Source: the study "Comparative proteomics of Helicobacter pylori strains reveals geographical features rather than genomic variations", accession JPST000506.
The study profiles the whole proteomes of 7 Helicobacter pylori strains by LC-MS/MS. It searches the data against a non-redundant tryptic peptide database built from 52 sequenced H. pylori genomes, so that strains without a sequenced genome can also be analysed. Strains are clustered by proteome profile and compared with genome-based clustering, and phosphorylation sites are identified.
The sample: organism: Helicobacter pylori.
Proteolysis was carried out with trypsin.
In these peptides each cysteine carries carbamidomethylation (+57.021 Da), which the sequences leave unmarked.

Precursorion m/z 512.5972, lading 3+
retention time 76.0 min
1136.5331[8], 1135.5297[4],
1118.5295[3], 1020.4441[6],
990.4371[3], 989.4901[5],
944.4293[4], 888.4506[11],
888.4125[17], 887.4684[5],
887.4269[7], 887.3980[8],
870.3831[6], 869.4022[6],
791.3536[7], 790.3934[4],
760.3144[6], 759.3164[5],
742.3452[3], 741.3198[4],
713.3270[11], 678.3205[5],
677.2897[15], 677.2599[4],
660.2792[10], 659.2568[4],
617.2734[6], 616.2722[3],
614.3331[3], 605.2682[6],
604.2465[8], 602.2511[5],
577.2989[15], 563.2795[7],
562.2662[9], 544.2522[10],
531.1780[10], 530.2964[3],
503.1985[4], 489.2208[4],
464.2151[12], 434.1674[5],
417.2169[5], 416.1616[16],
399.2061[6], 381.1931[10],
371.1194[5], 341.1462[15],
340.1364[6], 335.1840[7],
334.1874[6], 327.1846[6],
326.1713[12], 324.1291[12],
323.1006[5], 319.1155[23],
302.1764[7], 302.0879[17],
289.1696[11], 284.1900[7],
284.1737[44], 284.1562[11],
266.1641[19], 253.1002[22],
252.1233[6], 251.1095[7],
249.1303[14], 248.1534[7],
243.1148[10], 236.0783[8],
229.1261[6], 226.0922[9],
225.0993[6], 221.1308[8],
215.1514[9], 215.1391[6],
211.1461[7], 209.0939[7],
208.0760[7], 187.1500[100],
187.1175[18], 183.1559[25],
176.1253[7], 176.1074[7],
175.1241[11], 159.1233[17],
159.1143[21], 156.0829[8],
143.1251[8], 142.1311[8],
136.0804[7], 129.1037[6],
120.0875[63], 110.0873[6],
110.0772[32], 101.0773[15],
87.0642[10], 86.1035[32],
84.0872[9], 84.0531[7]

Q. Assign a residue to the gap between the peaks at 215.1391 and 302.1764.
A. The difference is 87.0373, which corresponds to serine (S), residue mass 87.0320.

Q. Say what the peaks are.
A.
  284.1737 y2
  399.2061 y3
  562.2662 y4
  677.2897 y5
  790.3934 y6
  887.4269 y7
  1135.5297 y9
  215.1391 b2
  302.1764 b3
  129.1037 y1-H2O
  266.1641 y2-H2O
  381.1931 y3-H2O
  544.2522 y4-H2O
  659.2568 y5-H2O
  660.2792 y5-NH3
  869.4022 y7-H2O
  870.3831 y7-NH3
  1118.5295 y9-NH3
  284.1562 b3-H2O
  530.2964 b5-H2O
  187.1500 a2
  326.1713 internal PID
  416.1616 internal YDH
  741.3198 internal PIDYDH
  563.2795 y4 isotope

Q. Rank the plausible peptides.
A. TLSVFTPIDYDHK (high, 99%)

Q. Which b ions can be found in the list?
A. b2 and b3.

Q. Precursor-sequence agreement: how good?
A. Compared with the calculated m/z (512.5962), the error amounts to +2.0 ppm.

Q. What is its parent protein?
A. Dihydrofolate synthase/folylpolyglutamate synthase (RGC53_03910, A0AAW8XCW2, Helicobacter pylori), residues 158 to 170; it is shared, with other genes numbering 32.